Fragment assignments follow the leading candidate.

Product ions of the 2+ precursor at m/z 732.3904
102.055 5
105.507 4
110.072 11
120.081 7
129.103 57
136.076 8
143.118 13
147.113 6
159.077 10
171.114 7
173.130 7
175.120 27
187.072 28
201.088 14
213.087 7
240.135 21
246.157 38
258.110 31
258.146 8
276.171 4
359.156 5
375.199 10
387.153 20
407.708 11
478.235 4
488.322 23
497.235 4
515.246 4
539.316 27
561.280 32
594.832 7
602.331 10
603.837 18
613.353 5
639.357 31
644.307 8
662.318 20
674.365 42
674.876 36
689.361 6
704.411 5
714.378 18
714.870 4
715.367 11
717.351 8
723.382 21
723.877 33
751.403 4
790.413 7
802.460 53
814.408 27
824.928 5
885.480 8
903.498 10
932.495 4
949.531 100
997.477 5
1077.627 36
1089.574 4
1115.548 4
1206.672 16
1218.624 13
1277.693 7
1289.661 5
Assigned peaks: y1 (175.12), y2 (246.16), y3 (375.20), y4 (561.28), y5 (674.37), y6 (802.46), y7 (949.53), y8 (1077.63), y8++ (539.32), y9 (1206.67), y9++ (603.84), y10++ (639.36), y11++ (674.88), b2 (187.07), b3 (258.11), b4 (387.15), b5 (515.25), b6 (662.32), b7 (790.41), b8 (903.50), b9 (1089.57), b10 (1218.62), b11 (1289.66), y7-NH3 (932.50), y9-H2O++ (594.83), b5-H2O (497.24), b6-H2O (644.31), b8-H2O (885.48), a2 (159.08), a4 (359.16), precursor-H2O++ (723.38), precursor-NH3++ (723.88), internal AE (201.09), internal EK-H2O (240.14), internal EK (258.15), internal KF (276.17), immonium E (102.06), immonium F (120.08)
Suggested sequence: DAAEKFKLWEAR
Confidence: 99%
Runners-up: none close
Formula: C67H102N18O19 | Mass error: +6.4 ppm | Share of listed intensity explained: 74% | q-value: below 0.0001 | Taxon: Nitratidesulfovibrio vulgaris | Neutral mass: 1462.766 Da | Order taken from the database: none

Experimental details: Species listed for the study: Nitratidesulfovibrio vulgaris str. Hildenborough and Methanococcus maripaludis S2. Sample details: material: whole cells; medium: CCMA medium, anaerobic, 37 °C; time: stationary phase. Digestion protease: trypsin. The instrument was Orbitrap Exploris 480, and the fragmentation method was HCD.